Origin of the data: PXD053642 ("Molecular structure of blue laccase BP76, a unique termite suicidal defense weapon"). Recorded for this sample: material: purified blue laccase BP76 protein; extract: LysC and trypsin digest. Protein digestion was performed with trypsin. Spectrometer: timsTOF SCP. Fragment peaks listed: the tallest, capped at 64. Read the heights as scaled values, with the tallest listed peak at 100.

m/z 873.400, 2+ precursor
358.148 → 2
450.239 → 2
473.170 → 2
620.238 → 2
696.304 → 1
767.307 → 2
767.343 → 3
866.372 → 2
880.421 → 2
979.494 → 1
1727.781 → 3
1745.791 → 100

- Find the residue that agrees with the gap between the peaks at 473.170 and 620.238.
  The distance between the peaks is 147.068, which fits the residue mass of phenylalanine (F), 147.068.

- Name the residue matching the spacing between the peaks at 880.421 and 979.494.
  Observed 99.073, residue mass 99.068, matched to valine (V).

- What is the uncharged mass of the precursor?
  Taking the proton mass 1.00728 off the m/z and then multiplying by 2 gives 1744.785 Da.

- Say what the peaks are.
  450.239: y3
696.304: y5
767.343: y6
880.421: y7
979.494: y8
358.148: b3
473.170: b4
620.238: b5
767.307: b6
866.372: b7
1745.791: prec

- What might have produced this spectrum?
  HGYDFFVIAMDQFR (prob. 0.99)